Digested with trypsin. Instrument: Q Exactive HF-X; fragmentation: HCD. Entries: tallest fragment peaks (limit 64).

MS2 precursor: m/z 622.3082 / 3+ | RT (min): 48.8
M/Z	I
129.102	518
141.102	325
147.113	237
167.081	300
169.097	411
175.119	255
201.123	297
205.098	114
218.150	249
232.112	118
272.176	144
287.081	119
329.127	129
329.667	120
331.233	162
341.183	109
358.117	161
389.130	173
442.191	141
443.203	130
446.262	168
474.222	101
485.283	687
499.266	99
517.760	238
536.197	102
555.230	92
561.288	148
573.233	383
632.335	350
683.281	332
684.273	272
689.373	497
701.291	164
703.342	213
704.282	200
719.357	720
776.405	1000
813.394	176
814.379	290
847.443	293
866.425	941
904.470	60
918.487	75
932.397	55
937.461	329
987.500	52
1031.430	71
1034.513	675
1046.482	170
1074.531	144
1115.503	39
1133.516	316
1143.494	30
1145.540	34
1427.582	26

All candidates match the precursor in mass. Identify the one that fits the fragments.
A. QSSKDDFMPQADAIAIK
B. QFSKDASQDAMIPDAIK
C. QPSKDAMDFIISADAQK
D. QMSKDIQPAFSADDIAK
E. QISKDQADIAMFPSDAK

QMSKDIQPAFSADDIAK, candidate D.

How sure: almost certain, 99%
Peak identities: 129.102 [y1-H2O] | 141.102 [internal PA-CO] | 147.113 [y1] | 169.097 [internal PA] | 201.123 [y2-NH3] | 218.150 [y2] | 232.112 [a2] | 329.127 [b3-H2O] | 331.233 [y3] | 389.130 [internal SADD] | 446.262 [y4] | 517.760 [y10++] | 561.288 [y5] | 573.233 [b5-NH3] | 703.342 [b6] | 719.357 [y7] | 813.394 [b7-H2O] | 814.379 [b7-NH3] | 866.425 [y8] | 937.461 [y9] | 1034.513 [y10] | 1145.540 [y11-NH3]